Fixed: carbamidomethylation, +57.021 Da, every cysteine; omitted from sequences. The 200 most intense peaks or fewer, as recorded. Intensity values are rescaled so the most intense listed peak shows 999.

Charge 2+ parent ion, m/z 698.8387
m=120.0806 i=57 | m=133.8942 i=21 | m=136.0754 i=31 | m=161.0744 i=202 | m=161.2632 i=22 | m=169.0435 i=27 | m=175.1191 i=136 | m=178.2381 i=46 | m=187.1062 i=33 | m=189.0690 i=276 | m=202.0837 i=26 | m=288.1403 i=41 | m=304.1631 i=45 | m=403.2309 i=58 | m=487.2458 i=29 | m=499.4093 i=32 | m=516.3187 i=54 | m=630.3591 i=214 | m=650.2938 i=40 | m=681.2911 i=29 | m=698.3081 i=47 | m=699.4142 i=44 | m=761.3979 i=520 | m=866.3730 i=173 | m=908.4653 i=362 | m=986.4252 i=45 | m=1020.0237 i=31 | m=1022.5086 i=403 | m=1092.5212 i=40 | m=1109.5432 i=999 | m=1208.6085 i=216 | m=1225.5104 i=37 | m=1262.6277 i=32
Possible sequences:
* GMVSNFMNIVER: 99%
Mods: none
Molecular formula: C59H97N17O18S2
Calculated mass: 1395.6639 Da
Precursor error: -0.7 ppm
Share of listed intensity explained: 84%
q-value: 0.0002
Protein's organism: Trichoplusia ni
Measured neutral mass: 1395.663 Da
Order not fixed by the main ion series: G1-M2
Annotation:
ion	m/z
y9	1109.5432
y6	761.3979
y8	1022.5086
y7	908.4653
b2	189.0690
y10	1208.6085
y5	630.3591
a2	161.0744
y1	175.1191
y3	403.2309
F immonium	120.0806
y4	516.3187
y2	304.1631
b3	288.1403
y9-NH3	1092.5212
internal VS	187.1062
internal SN	202.0837

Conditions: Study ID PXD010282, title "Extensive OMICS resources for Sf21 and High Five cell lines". The study covers Spodoptera frugiperda and Trichoplusia ni. Experimental condition: strain: High Five; material: cells; extract: tryptic peptides, high pH reversed-phase prefractionated; method: MaxQuant Andromeda peak list, HCD FTMS. The sample was digested using trypsin. Note that fragments of known charge are reported as if singly charged.